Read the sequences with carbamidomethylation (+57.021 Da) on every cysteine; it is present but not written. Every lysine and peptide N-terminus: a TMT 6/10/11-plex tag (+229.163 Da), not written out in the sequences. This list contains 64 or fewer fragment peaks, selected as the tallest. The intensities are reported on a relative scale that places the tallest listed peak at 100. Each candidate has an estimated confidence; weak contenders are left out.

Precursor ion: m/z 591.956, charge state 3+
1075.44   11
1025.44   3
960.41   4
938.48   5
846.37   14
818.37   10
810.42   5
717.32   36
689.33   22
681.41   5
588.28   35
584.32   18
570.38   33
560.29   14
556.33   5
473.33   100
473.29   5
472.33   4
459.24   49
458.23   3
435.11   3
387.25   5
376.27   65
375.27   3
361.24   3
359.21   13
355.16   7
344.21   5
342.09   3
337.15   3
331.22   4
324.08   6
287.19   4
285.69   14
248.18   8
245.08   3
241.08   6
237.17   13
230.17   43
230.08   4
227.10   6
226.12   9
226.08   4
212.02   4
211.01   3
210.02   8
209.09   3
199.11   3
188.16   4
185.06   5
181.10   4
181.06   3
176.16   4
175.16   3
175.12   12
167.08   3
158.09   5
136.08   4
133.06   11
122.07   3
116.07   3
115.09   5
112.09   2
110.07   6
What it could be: {"GGDEEENDEPPK": "confident, 99%"}
PTMs: only the fixed ones
Chemical formula: C68[13C]8H118N16[15N]2O30
Calculated monoisotopic mass: 1772.8470 Da
Bonds covered: 11 of 11
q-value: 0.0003
Taxon: Homo sapiens
Neutral mass: 1772.846 Da
Order taken from the database: none
Peak identities:
1075.44   11 b8
1025.44   3 unassigned
960.41   4 b7
938.48   5 unassigned
846.37   14 b6
818.37   10 a6
810.42   5 unassigned
717.32   36 b5
689.33   22 a5
681.41   5 y4-H2O
588.28   35 b4
584.32   18 unassigned
570.38   33 y3
560.29   14 a4
556.33   5 unassigned
473.33   100 y2
473.29   5 unassigned
472.33   4 unassigned
459.24   49 b3
458.23   3 unassigned
435.11   3 unassigned
387.25   5 unassigned
376.27   65 y1
375.27   3 unassigned
361.24   3 unassigned
359.21   13 unassigned
355.16   7 unassigned
344.21   5 b2
342.09   3 unassigned
337.15   3 unassigned
331.22   4 unassigned
324.08   6 unassigned
287.19   4 b1
285.69   14 y3^2
248.18   8 unassigned
245.08   3 int(DE)
241.08   6 unassigned
237.17   13 y2^2
230.17   43 cleaved tag
230.08   4 int(ND)
227.10   6 int(EP)
226.12   9 unassigned
226.08   4 unassigned
212.02   4 unassigned
211.01   3 unassigned
210.02   8 unassigned
209.09   3 int(EP-H2O)
199.11   3 int(EP-CO)
188.16   4 unassigned
185.06   5 unassigned
181.10   4 unassigned
181.06   3 unassigned
176.16   4 unassigned
175.16   3 unassigned
175.12   12 unassigned
167.08   3 unassigned
158.09   5 unassigned
136.08   4 unassigned
133.06   11 unassigned
122.07   3 unassigned
116.07   3 unassigned
115.09   5 unassigned
112.09   2 unassigned
110.07   6 unassigned

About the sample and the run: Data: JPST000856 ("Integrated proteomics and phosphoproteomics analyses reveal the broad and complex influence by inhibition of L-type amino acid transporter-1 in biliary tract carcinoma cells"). The material is from Homo sapiens. Conditions of this sample: strain: KKU-213; material: biliary tract cancer cells; extract: whole proteome. Digestion was done with trypsin. Acquired on Q Exactive.